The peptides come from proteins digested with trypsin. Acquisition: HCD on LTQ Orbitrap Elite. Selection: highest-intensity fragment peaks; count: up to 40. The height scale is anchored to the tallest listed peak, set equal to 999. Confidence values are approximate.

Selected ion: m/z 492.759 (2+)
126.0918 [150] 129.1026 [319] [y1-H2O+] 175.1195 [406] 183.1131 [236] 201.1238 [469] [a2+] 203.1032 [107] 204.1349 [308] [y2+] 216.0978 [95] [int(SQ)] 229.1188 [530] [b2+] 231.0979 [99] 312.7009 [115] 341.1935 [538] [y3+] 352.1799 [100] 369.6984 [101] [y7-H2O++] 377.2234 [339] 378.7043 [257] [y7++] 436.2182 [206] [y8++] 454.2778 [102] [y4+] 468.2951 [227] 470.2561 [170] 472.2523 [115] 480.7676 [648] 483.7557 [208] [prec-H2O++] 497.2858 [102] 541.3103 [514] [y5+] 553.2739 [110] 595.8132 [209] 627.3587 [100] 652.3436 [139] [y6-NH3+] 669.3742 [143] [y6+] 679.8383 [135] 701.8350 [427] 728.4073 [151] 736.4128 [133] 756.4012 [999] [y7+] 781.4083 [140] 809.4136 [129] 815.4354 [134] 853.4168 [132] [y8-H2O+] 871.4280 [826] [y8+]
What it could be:
#1 LDSQSIHGK 99%
Modifications: none
Share of listed intensity explained: 57%
Backbone bonds with an ion: 7 of 8
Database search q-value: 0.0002
Residues whose order the peaks leave open: G8-K9